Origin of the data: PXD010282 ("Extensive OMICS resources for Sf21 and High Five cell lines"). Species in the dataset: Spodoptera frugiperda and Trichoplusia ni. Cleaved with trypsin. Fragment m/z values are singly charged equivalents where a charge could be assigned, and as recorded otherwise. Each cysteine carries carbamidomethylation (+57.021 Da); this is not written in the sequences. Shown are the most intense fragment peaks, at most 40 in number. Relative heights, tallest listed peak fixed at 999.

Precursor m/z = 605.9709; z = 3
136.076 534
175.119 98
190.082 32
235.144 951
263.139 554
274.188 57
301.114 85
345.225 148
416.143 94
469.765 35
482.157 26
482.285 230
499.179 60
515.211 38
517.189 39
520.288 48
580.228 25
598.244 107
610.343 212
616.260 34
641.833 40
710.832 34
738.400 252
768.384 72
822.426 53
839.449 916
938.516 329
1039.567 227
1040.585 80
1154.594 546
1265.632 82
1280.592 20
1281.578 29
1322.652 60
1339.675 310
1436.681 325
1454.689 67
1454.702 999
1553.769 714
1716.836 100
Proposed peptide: VYVN[+0.9840]GQDTVTQQHAVR - 98%
Bond coverage: 15 of 15
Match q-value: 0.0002
Measured neutral mass: 1814.891 Da
Peak assignments:
136.076 → Imm-Y
175.119 → y1
235.144 → a2
263.139 → b2
274.188 → y2
301.114 → int N[+0.9840]GQ
345.225 → y3
416.143 → int N[+0.9840]GQD
469.765 → y8++
482.285 → y4
520.288 → y9++
610.343 → y5
641.833 → y11++
738.400 → y6
768.384 → y14-H2O++
822.426 → y7-NH3
839.449 → y7
938.516 → y8
1039.567 → y9
1154.594 → y10
1265.632 → y11-NH3
1322.652 → y12-NH3
1339.675 → y12
1436.681 → y13-H2O
1454.702 → y13
1553.769 → y14
1716.836 → y15